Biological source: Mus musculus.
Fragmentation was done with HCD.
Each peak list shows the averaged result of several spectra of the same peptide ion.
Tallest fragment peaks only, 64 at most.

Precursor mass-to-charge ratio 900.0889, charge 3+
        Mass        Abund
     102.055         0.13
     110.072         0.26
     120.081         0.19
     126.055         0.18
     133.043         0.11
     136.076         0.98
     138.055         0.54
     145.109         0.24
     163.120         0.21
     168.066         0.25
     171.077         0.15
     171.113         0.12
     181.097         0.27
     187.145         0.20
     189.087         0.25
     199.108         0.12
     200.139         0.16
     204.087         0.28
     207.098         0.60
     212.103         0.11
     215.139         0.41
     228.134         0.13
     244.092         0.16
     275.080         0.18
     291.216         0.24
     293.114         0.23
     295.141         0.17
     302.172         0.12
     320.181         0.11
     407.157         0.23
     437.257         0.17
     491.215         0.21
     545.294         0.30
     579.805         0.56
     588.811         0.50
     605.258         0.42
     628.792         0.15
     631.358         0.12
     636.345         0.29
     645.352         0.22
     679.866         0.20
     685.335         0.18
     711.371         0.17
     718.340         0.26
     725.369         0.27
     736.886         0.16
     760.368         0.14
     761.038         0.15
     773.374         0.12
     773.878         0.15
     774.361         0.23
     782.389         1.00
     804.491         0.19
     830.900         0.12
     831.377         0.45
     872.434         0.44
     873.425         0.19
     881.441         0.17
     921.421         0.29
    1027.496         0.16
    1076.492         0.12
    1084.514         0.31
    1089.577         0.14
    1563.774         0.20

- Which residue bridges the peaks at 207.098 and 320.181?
  The two peaks differ by 113.083; this matches leucine or isoleucine (L/I), residue mass 113.084.

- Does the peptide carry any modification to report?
  Yep: an iTRAQ 4-plex tag on the N-terminus, an iTRAQ 4-plex tag on K2, phosphorylation on S6 and carbamidomethylation on C11.

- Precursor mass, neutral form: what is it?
  2697.245 Da, calculated as (m/z − 1.00728) × 3.

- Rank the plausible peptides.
  1) (itraq4)-NK(itraq4)SSVS(ph)SESLC(cam)NPTYENILTS	0.85
2) (itraq4)-NK(itraq4)SSVSS(ph)ESLC(cam)NPTYENILTS	0.05

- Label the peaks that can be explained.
  b(12)-H3PO4++: 782.39
imm(Y): 136.08
y(2): 207.10
b(9)-H3PO4++: 588.81
b(12)++: 831.38
internal-PTYEN: 605.26
internal-LT: 215.14
b(17)-H3PO4++: 1084.51
b(8)-H3PO4++: 545.29
b(14)-H2O++: 921.42
b(11)-H3PO4++: 725.37
internal-PT-H2O: 181.10
internal-PTYENI: 718.34
y(2)-H2O: 189.09
cleaved tag: 145.11
internal-YEN: 407.16
internal-YE: 293.11
b(11)++: 774.36
b(10)-H3PO4++: 645.35
internal-PTYE: 491.22
internal-LT-CO: 187.15
b(12)-H3PO4: 1563.77
b(5): 804.49
b(10)-H2O++: 685.34
internal-C(cam)N: 275.08
b(14)-H3PO4++: 881.44
b(6)-H3PO4++: 437.26
internal-EN: 244.09
b(16)-H3PO4++: 1027.50
internal-NI-CO: 200.14
b(9)-H2O++: 628.79
b(8)-H3PO4: 1089.58
internal-NI: 228.13
imm(E): 102.06
internal-PT-CO: 171.11
b(16)++: 1076.49
internal-PT: 199.11
b(13)-H3PO4++: 830.90
y(3)-H2O: 302.17
y(3): 320.18
imm(C(cam)): 133.04
internal-NP: 212.10